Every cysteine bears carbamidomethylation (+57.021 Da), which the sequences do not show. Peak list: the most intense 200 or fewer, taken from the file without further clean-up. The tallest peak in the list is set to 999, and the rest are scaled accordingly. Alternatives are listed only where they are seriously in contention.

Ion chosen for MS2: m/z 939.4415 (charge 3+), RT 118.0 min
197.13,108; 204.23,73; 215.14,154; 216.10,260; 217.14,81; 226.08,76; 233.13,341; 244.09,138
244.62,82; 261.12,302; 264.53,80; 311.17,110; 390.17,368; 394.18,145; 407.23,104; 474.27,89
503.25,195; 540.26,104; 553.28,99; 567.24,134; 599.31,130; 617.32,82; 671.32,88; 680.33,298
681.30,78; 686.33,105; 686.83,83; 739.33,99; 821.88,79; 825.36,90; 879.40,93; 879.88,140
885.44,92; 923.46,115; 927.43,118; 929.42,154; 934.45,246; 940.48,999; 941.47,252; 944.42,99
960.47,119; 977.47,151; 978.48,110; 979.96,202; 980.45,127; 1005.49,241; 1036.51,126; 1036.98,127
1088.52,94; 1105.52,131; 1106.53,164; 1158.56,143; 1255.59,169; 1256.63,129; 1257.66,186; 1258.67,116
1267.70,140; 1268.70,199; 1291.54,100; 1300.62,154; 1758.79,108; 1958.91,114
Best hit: NEPYELLTVDVEDGHQGSVMEELGR
How sure: 90%
PTMs: none
Error: +2.0 ppm
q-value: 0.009
Protein match: Large ribosomal subunit assembly factor BipA (bipA, Q1LLS3)
Protein positions: 398-422
Observed mass: 2815.303 Da
Peak annotations: a(2)+ 216.10, b(2)-H2O+ 226.08, b(2)+ 244.09, y(4)+ 474.27, y(15)++ 821.88, y(16)++ 879.40, b(8)+ 960.47, y(9)+ 977.47, y(9)+ M+1 978.48, y(10)+ 1105.52, y(10)+ M+1 1106.53

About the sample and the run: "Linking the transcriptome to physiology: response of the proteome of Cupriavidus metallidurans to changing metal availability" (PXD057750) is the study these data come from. Derived from Cupriavidus metallidurans CH34. Sample details: medium: Tris-buffered mineral salt medium with sodium gluconate. Proteins were subjected to digestion with trypsin. For these measurements the instrument was Orbitrap Exploris 480 and fragmentation was done by HCD.